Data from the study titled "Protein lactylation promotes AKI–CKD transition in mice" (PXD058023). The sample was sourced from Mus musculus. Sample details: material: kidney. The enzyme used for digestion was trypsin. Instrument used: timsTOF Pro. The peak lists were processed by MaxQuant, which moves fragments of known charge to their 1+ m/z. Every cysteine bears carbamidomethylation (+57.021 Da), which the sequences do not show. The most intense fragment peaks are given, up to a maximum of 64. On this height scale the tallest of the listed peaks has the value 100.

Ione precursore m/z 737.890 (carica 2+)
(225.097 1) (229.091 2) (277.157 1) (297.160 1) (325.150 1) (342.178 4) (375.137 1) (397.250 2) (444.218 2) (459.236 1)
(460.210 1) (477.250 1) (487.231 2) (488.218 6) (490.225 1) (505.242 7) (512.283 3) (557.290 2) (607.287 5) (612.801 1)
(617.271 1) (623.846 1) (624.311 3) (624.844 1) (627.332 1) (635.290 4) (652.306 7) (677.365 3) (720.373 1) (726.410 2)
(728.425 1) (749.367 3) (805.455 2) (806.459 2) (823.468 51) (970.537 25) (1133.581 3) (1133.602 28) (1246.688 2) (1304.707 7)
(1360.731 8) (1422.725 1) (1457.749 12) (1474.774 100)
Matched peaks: 512.283 is y4 | 726.410 is y5 | 823.468 is y6 | 970.537 is y7 | 1133.602 is y8 | 1246.688 is y9 | 623.846 is y9++ | 1360.731 is y11 | 229.091 is b3 | 342.178 is b4 | 505.242 is b5 | 652.306 is b6 | 749.367 is b7 | 805.455 is y6-H2O | 325.150 is b4-NH3 | 487.231 is b5-H2O | 488.218 is b5-NH3 | 635.290 is b6-NH3 | 477.250 is a5 | 624.311 is a6 | 1474.774 is p | 277.157 is int(LY) | 677.365 is int(PK[+86.0368]DHL)
First choice: NGGLYFPK[+86.0368]DHLK
How sure: 90%
PTMs: hydroxyisobutyrylation on K8; Elemental formula: C69H103N17O19; Theoretical neutral mass: 1473.7616 Da; Explained intensity: 84%; Bonds covered: 7 of 11; Species: Mus musculus; Order taken from the database: D9-K12